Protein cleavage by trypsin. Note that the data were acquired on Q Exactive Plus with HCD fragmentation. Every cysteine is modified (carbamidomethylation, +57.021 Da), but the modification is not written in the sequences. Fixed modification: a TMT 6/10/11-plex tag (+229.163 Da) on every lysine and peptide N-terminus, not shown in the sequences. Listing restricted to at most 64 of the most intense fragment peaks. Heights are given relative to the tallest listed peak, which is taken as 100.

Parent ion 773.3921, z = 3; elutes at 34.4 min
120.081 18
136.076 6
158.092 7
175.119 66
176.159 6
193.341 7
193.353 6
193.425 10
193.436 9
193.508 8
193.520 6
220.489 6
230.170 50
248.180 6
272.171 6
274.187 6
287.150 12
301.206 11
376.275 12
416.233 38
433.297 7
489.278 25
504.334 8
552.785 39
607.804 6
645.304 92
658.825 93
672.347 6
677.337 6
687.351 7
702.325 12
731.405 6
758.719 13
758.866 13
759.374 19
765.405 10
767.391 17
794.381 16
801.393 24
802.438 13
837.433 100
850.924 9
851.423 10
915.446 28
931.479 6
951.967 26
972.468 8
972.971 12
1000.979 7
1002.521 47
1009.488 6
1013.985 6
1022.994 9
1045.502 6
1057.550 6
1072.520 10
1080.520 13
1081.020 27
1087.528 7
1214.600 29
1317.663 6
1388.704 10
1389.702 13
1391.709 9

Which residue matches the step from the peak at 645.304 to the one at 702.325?
The gap amounts to 57.021; the matching residue is glycine (G) at residue mass 57.021.

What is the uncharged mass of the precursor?
2317.154 Da [(m/z − 1.00728) × 3].

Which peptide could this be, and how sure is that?
ADNDGVFRPDAEALENTVR
ID confidence: high, 99%

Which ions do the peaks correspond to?
mz,ion
175.119,y1
274.187,y2
489.278,y4
731.405,y6
802.438,y7
931.479,y8
1002.521,y9
1214.600,y11
607.804,y11++
837.433,y15++
951.967,y17++
1009.488,y18++
301.206,b1
416.233,b2
645.304,b4
702.325,b5
801.393,b6
552.785,b8++
658.825,b10++
758.866,b12++
794.381,b13++
850.924,b14++
915.446,b15++
972.468,b16++
1022.994,b17++
1072.520,b18++
158.092,y1-NH3
677.337,y12-NH3++
1087.528,b8-NH3
1013.985,b17-H2O++
767.391,precursor-H2O+++
120.081,imm F
230.170,cleaved tag
759.374,b12++ isotope
851.423,b14++ isotope
972.971,b16++ isotope